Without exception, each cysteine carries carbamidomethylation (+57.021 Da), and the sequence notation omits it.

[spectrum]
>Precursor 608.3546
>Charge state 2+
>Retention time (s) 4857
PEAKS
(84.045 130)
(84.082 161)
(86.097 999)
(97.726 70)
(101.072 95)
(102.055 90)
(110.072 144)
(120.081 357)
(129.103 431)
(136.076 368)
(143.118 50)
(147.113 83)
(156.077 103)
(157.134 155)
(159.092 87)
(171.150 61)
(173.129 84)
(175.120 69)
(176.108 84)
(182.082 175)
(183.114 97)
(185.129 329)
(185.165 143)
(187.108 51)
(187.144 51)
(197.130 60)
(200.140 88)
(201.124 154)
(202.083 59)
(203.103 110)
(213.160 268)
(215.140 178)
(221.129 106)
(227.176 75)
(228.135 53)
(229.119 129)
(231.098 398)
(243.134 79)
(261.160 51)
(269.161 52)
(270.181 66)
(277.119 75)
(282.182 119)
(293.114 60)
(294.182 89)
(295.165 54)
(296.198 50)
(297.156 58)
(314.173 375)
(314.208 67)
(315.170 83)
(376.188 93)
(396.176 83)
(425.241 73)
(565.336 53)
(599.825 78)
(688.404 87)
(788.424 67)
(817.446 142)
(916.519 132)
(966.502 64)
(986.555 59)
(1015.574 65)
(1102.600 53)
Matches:
#1 ISVVESGIGNLK, probability 99%
Formula: C53H94N14O18; Calculated mass: 1214.6871 Da; Precursor mass error: +6.2 ppm; Matched intensity: 35%; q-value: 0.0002
Explained peaks: 86.097 immonium L/I, 129.103 y1-18, 84.082 immonium K-17, 201.124 b2, 817.446 y8, 916.519 y9, 84.045 immonium E-18, 282.182 b3-18, 183.114 b2-18, 102.055 immonium E, 688.404 y7, 173.129 a2, 315.170 int. SGIG, 147.113 y1, 1015.574 y10, 1102.600 y11, 228.135 int. GIG

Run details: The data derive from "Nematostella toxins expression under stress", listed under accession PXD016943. Sampled organism(s): Nematostella vectensis. Experimental condition: material: whole polyps (3 females pooled); strain: North Carolina population; treatment: control (20 °C, normal conditions). Proteolytic enzyme: trypsin. Peptides were fragmented with HCD and the spectra were recorded on Q Exactive.